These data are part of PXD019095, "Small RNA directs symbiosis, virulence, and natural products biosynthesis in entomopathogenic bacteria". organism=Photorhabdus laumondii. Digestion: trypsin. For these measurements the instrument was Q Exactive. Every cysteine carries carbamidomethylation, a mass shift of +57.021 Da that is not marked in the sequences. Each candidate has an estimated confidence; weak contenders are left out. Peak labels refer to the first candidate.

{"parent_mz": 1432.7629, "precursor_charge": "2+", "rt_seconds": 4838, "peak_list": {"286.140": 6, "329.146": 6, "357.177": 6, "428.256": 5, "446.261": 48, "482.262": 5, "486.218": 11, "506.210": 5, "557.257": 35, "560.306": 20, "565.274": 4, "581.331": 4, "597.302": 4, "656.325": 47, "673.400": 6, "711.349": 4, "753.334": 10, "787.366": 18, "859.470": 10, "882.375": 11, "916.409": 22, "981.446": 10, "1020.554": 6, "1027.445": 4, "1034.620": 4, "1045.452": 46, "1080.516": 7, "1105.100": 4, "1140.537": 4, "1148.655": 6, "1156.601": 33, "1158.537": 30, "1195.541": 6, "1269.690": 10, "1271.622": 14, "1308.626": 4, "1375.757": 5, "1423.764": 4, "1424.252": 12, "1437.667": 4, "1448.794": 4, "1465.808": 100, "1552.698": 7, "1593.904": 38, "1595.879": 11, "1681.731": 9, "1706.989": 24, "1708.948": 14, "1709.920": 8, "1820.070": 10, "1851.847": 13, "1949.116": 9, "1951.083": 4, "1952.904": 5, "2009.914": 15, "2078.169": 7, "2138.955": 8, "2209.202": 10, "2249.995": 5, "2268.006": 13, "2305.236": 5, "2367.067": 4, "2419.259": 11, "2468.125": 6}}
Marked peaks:
m/z 446.261: y4
m/z 560.306: y5
m/z 859.470: y7
m/z 1156.601: y10
m/z 1269.690: y11
m/z 1465.808: y13
m/z 1593.904: y14
m/z 1706.989: y15
m/z 1820.070: y16
m/z 1949.116: y17
m/z 2078.169: y18
m/z 2209.202: y19
m/z 1105.100: y19^2
m/z 357.177: b3
m/z 486.218: b4
m/z 557.257: b5
m/z 656.325: b6
m/z 787.366: b7
m/z 916.409: b8
m/z 1045.452: b9
m/z 1158.537: b10
m/z 1271.622: b11
m/z 2305.236: b20
m/z 2419.259: b21
m/z 428.256: y4-H2O
m/z 1027.445: b9-H2O
m/z 1423.764: p-H2O^2
m/z 1424.252: p-NH3^2
m/z 329.146: int QEA
m/z 597.302: int PAEWL
m/z 711.349: int PAEWLN
Proposed peptide: DLQEAVMEEIIKPVLPAEWLNPTTK
Confidence: 0.99
Alternatives: none
Modified residues: none | Chemical formula: C130H210N30O40S | Precursor mass error: +2.5 ppm | Bond coverage: 15 of 24 | Observed mass: 2863.511 Da | Residues whose order the peaks leave open: D1-Q3, P13-V14, P16-E18, W19-L20, P22-K25
Apparently also in the isolation window: EGVITVEEGTGLEDELDVVEGMQFDR [z=2] - b3 286.140, y4 565.274, y6 753.334, y7 882.375, y8 981.446, y9 1080.516, y10 1195.541, y11 1308.626, y12 1437.667, y13 1552.698, y14 1681.731, y16 1851.847, y17 1952.904, y18 2009.914, y19 2138.955, y20 2268.006, y21 2367.067, y22 2468.125